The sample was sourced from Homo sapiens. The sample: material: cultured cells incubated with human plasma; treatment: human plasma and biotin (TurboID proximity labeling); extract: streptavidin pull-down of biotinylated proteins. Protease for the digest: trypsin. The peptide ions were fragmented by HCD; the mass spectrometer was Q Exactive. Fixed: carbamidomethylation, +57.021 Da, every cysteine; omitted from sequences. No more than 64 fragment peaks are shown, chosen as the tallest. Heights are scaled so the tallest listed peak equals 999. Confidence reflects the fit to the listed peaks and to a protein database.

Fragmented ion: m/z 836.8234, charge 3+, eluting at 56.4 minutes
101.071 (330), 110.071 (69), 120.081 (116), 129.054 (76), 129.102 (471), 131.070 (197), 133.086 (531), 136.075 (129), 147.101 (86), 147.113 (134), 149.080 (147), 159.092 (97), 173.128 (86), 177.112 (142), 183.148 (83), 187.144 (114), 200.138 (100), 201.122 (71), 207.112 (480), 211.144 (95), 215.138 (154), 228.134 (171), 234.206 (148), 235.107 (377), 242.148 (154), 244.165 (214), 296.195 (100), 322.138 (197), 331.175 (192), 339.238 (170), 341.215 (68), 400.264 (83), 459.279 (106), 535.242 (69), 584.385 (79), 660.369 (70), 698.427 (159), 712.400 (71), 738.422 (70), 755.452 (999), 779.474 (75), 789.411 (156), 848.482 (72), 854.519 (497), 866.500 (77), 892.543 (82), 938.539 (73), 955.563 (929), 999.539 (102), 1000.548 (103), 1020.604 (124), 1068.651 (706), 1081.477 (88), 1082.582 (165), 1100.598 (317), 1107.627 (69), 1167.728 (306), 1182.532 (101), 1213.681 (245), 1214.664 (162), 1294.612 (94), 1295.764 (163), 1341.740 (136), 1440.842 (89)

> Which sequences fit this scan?
SFSPLKEPLTIQVLTVGNALRPK
Match probability: 99%

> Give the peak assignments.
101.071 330 imm. Q
110.071 69 none
120.081 116 imm. F
129.054 76 none
129.102 471 y1-H2O
131.070 197 none
133.086 531 none
136.075 129 none
147.101 86 none
147.113 134 y1
149.080 147 none
159.092 97 none
173.128 86 int TV-CO
177.112 142 none
183.148 83 int PL-CO
187.144 114 int LT-CO
200.138 100 int QV-CO
201.122 71 int TV
207.112 480 a2
211.144 95 int PL
215.138 154 int LT
228.134 171 int QV
234.206 148 none
235.107 377 b2
242.148 154 int IQ
244.165 214 y2
296.195 100 none
322.138 197 b3
331.175 192 none
339.238 170 int PLK
341.215 68 int IQV
400.264 83 y3
459.279 106 none
535.242 69 none
584.385 79 y5
660.369 70 b6
698.427 159 y6
712.400 71 b13-NH3++
738.422 70 y7-NH3
755.452 999 y7
779.474 75 none
789.411 156 b7
848.482 72 none
854.519 497 y8
866.500 77 none
892.543 82 none
938.539 73 y9-NH3
955.563 929 y9
999.539 102 b9
1000.548 103 b9 M+1
1020.604 124 none
1068.651 706 y10
1081.477 88 none
1082.582 165 b10-H2O
1100.598 317 b10
1107.627 69 none
1167.728 306 y11
1182.532 101 none
1213.681 245 b11
1214.664 162 none
1294.612 94 none
1295.764 163 y12
1341.740 136 b12
1440.842 89 none

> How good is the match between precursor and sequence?
Calc. m/z 836.8231, error +0.3 ppm.

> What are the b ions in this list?
b2, b3, b6, b7, b9, b10, b11 and b12.

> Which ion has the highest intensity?
m/z 755.452 represents y7, namely the last 7 residues (GNALRPK), charge 1+.

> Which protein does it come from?
A disintegrin and metalloproteinase with thrombospondin motifs 1 (ADAMTS1, Q9UHI8), residues 813 to 835.